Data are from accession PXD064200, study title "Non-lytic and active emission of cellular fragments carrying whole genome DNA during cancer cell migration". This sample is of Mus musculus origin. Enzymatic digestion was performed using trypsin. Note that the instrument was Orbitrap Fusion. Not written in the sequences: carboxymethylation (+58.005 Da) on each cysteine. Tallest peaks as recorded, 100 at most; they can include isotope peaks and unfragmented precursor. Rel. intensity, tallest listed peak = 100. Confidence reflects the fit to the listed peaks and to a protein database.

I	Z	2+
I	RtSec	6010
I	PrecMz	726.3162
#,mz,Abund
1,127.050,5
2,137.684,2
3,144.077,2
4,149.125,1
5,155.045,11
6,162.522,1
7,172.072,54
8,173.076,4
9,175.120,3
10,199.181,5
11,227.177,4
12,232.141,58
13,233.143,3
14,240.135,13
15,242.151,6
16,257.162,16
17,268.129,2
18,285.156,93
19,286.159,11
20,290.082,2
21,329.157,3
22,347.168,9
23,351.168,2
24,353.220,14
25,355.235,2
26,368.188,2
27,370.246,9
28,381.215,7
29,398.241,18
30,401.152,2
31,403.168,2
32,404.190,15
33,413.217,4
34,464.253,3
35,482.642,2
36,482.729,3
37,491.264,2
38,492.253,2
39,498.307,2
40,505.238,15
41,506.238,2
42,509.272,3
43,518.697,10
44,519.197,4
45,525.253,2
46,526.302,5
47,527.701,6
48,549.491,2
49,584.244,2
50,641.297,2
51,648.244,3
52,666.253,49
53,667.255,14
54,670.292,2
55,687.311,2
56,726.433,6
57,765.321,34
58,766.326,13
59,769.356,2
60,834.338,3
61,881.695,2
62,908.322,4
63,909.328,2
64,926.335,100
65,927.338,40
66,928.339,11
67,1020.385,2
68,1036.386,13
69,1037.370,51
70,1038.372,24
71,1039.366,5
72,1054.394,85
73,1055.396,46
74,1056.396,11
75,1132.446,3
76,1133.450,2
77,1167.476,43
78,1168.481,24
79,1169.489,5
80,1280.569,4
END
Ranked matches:
  GNLLQCVCTGN(+0.98)GR, 0.99
Modified residues: deamidation on N11
Molecular formula: C56H94N18O23S2
Monoisotopic mass: 1450.6181 Da
Precursor error: -0.1 ppm
Intensity explained: 92%
Bond coverage: 11 of 12
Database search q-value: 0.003
Species: Mus musculus
Measured neutral mass: 1450.618 Da
Assignments: 144.077 = a2 | 155.045 = b2-17 | 172.072 = b2 | 173.076 = b2 isotope | 175.120 = y1 | 199.181 = int(LL-28) | 227.177 = int(LL) | 232.141 = y2 | 233.143 = y2 isotope | 242.151 = int(LQ) | 257.162 = a3 | 268.129 = b3-17 | 285.156 = b3 | 286.159 = b3 isotope | 290.082 = int(QC) | 329.157 = y3-18 | 347.168 = y3 | 355.235 = int(LLQ) | 370.246 = a4 | 381.215 = b4-17 | 398.241 = b4 | 403.168 = int(LQC) | 404.190 = y4 | 498.307 = a5 | 505.238 = y5 | 506.238 = y5 isotope | 509.272 = b5-17 | 518.697 = y9-18^2 | 519.197 = y9-18^2 isotope | 526.302 = b5 | 527.701 = y9^2 | 584.244 = y10^2 | 648.244 = y6-18 | 666.253 = y6 | 667.255 = y6 isotope | 670.292 = b6-17 | 687.311 = b6 | 765.321 = y7 | 766.326 = y7 isotope | 769.356 = b7-17 | 908.322 = y8-18 | 909.328 = y8-18 isotope | 926.335 = y8 | 927.338 = y8 isotope | 928.339 = y8 2nd isotope | 1036.386 = y9-18 | 1037.370 = y9-17 | 1038.372 = y9-17 isotope | 1039.366 = y9-17 2nd isotope | 1054.394 = y9 | 1055.396 = y9 isotope | 1056.396 = y9 2nd isotope | 1167.476 = y10 | 1168.481 = y10 isotope | 1169.489 = y10 2nd isotope | 1280.569 = y11